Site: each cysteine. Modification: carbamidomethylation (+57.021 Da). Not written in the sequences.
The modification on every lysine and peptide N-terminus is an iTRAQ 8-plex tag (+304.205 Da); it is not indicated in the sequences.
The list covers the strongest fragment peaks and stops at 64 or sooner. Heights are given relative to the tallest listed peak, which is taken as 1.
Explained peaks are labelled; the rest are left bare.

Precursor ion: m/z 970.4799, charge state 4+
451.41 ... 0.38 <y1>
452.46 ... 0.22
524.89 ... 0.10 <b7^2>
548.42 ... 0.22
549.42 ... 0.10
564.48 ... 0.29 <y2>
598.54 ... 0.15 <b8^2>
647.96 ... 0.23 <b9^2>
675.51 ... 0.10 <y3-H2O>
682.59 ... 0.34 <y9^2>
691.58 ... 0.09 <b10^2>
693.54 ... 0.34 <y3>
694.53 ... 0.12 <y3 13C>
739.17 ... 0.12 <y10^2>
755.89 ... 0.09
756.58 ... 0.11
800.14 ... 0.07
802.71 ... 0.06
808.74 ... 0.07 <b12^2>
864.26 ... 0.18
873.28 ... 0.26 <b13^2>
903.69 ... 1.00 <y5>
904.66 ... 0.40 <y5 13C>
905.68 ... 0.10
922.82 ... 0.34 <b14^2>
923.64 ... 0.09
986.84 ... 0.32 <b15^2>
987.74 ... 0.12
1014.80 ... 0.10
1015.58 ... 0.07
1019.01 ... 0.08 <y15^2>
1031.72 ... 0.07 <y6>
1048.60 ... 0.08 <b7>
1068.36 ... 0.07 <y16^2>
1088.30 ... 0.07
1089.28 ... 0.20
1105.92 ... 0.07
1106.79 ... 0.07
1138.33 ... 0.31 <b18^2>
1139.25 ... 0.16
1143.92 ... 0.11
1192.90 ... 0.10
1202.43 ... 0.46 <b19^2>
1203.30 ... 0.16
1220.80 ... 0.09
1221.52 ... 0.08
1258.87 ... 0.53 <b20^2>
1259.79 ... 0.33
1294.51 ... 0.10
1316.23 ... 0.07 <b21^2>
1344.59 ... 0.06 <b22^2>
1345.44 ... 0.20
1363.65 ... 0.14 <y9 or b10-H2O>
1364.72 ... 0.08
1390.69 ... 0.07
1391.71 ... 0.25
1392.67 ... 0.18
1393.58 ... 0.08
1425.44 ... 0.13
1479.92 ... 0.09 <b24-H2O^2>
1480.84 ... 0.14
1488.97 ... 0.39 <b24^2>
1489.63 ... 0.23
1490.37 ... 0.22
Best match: HGFETGDFVSFSEVQGM(+15.99)VQLN(+0.98)GCQPIEIK - 55%; or anything else - 45%
Measured neutral mass: 3877.890 Da

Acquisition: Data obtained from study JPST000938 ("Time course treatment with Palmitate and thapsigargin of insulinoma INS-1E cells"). Species: Rattus rattus. Proteins digested, iTRAQ 8-plex labelled, pooled, fractionated by liquid chromatography (fractions each run separately), analysed by LC-MS/MS on LTQ Orbitrap Velos. Recorded for this sample: material: INS-1E insulinoma cells; strain: INS-1E. Digested with trypsin. Instrument: LTQ Orbitrap Velos; fragmentation: CID. Expect fragment mass errors of up to 0.5 m/z.